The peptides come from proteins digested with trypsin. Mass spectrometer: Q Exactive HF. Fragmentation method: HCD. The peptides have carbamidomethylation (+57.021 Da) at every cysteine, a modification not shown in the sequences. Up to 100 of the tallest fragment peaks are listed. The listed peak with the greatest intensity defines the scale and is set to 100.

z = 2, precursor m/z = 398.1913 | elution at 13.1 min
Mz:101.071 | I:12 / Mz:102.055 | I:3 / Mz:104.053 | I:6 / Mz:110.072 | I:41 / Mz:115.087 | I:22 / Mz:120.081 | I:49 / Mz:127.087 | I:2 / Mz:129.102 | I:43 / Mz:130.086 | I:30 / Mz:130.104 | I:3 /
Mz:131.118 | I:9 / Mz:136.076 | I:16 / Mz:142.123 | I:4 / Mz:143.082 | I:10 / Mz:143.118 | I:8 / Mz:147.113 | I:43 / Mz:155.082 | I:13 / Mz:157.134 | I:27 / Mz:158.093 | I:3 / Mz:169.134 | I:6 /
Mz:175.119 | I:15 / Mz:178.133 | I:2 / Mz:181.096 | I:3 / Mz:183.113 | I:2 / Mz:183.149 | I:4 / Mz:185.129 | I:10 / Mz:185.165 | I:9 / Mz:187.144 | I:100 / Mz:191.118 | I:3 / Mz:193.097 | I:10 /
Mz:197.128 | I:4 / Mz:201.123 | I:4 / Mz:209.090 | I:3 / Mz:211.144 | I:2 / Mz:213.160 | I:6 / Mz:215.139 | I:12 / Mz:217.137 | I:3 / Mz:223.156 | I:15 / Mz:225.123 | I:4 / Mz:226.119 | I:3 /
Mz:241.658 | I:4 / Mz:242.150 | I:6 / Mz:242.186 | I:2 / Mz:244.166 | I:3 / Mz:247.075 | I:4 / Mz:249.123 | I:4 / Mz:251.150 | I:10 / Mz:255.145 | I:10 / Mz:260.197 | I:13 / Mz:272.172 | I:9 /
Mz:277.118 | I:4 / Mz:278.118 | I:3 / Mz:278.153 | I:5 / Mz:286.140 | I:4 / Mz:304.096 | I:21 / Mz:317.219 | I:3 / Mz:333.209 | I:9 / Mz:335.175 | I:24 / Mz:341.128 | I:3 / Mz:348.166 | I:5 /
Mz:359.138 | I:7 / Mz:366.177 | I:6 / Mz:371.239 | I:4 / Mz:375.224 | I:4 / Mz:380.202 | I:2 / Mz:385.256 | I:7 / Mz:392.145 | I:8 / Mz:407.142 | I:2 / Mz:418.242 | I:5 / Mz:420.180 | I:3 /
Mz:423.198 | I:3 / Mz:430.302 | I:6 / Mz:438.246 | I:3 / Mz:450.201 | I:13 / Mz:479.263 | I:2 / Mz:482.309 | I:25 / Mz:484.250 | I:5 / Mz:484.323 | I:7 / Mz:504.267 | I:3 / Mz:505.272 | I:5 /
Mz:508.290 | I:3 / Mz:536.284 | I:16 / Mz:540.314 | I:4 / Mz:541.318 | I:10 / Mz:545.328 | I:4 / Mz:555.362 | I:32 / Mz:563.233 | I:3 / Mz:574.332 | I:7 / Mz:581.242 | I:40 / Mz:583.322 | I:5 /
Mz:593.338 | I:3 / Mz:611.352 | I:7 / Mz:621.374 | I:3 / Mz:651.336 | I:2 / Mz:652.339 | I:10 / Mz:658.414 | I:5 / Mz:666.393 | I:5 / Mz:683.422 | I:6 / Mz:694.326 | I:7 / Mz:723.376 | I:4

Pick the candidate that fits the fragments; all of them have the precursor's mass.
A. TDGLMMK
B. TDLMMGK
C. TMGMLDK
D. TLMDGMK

Choice D, TLMDGMK.

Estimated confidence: high
Fragment assignments:
mz,ion
104.053,immonium M
129.102,y1-H2O
130.086,y1-NH3
147.113,y1
187.144,a2
197.128,b2-H2O
215.139,b2
278.153,y2
304.096,internal-MDG
335.175,y3
450.201,y4
563.233,y5-H2O
581.242,y5
694.326,y6